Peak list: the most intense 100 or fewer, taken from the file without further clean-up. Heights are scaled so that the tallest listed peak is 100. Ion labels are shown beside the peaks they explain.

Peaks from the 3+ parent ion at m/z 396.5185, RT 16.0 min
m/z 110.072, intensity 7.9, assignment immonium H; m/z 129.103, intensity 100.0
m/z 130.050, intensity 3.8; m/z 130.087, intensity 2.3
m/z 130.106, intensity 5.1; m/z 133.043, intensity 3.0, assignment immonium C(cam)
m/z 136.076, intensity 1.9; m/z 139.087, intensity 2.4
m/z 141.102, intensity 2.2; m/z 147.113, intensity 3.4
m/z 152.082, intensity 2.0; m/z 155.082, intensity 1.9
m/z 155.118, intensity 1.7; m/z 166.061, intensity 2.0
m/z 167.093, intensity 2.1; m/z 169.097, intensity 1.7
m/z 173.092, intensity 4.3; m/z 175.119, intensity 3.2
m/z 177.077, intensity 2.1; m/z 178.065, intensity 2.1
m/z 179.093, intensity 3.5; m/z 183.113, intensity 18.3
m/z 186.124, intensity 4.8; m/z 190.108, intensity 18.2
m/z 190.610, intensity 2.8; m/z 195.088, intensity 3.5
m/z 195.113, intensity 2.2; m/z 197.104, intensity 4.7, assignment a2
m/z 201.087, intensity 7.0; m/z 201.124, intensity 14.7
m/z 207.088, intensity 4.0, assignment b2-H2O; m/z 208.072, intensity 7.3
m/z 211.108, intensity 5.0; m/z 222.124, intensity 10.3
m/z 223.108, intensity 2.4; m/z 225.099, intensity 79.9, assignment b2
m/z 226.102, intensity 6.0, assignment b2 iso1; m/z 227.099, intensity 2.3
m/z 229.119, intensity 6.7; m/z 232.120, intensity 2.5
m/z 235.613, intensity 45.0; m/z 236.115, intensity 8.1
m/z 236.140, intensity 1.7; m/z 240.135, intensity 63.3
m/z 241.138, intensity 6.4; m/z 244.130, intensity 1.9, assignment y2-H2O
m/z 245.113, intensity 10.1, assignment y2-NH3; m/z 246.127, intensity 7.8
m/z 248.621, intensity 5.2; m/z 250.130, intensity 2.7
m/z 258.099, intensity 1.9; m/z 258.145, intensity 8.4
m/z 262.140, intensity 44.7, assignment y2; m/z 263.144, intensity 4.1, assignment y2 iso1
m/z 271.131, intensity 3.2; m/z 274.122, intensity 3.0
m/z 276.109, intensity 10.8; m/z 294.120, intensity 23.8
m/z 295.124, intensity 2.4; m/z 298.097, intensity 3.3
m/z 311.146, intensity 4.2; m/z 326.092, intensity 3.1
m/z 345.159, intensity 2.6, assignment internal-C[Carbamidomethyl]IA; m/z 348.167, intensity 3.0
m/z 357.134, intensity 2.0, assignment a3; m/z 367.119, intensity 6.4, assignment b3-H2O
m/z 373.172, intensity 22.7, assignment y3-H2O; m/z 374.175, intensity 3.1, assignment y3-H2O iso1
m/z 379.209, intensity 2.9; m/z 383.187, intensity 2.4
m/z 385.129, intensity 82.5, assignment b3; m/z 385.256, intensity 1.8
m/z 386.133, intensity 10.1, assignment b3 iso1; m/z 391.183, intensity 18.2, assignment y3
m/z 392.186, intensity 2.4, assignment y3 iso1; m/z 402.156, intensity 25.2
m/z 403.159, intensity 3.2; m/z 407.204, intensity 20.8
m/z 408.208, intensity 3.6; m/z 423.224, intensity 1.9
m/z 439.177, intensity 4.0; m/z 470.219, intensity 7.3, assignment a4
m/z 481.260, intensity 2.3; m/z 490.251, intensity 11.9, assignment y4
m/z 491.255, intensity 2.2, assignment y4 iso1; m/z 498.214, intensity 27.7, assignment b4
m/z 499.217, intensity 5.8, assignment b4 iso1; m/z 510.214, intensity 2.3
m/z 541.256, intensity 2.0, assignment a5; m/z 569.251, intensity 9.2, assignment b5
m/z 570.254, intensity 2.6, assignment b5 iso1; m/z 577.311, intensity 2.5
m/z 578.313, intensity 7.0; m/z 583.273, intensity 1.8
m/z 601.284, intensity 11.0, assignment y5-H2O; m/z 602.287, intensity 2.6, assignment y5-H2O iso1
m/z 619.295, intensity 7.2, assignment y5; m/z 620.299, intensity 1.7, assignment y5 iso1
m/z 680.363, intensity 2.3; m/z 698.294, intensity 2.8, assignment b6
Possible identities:
1) SHC[Carbamidomethyl]IAEVEKD	99%
Formula: C48H78N14O19S
Error: +4.1 ppm
Intensity explained: 43%
Cleavages seen: 7 of 9
Source protein: Albumin (ALB, P02769)
Location: 310-319
Residues whose order the peaks leave open: S1-H2, K9-D10

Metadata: The sample was prepared from Mus musculus. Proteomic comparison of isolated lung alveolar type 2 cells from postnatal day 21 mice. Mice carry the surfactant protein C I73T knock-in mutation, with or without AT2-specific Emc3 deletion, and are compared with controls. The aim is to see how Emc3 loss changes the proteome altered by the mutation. Conditions of this sample: strain: C57BL/6J; material: isolated lung alveolar type 2 cells; genotype: Sftpc I73T knock-in with Emc3 deletion in AT2 cells (I73T/CreERT;Emc3 flox/flox). Proteins were cut into peptides with trypsin. Spectra were acquired by HCD fragmentation; the instrument was Q Exactive HF.